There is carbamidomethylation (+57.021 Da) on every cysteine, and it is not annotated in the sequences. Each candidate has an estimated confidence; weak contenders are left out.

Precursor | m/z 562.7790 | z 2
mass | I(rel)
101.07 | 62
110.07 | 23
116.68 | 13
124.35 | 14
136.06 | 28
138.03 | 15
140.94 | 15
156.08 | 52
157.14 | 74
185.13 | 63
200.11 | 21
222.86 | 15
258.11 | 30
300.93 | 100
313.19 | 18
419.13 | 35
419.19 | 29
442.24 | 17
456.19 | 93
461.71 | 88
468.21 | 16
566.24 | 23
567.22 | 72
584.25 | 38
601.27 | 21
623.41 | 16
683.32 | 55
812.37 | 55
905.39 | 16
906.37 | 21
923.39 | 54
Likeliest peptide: LAQEVQGNEH [confident]
Modifications: none | Formula: C46H73N15O18 | Precursor mass error: +15.7 ppm | Cleavages seen: 6 of 9 | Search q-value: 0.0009 | Precursor neutral mass: 1123.543 Da | Stretches of unproven order: L1-A2, G7-E9
Ion assignments: 156.08 -> y1 +H | 456.19 -> y4 +GNE | 584.25 -> y5 +Q | 683.32 -> y6 +V | 812.37 -> y7 +E | 185.13 -> b2 +LA | 313.19 -> b3 +Q | 442.24 -> b4 +E | 566.24 -> y5-H2O | 567.22 -> y5-NH3 | 923.39 -> y8-NH3 | 461.71 -> y8-H2O++ | 157.14 -> a2 | 200.11 -> AQ internal | 258.11 -> QE internal | 101.07 -> imm(Q) | 110.07 -> imm(H)

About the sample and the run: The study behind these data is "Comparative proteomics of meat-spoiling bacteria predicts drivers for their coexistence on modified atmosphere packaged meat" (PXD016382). Experimental condition: material: bacterial cells; medium: meat simulation medium; time: exponential growth phase. The peptides result from digestion with trypsin. For these measurements the instrument was Q Exactive HF-X and fragmentation was done by HCD.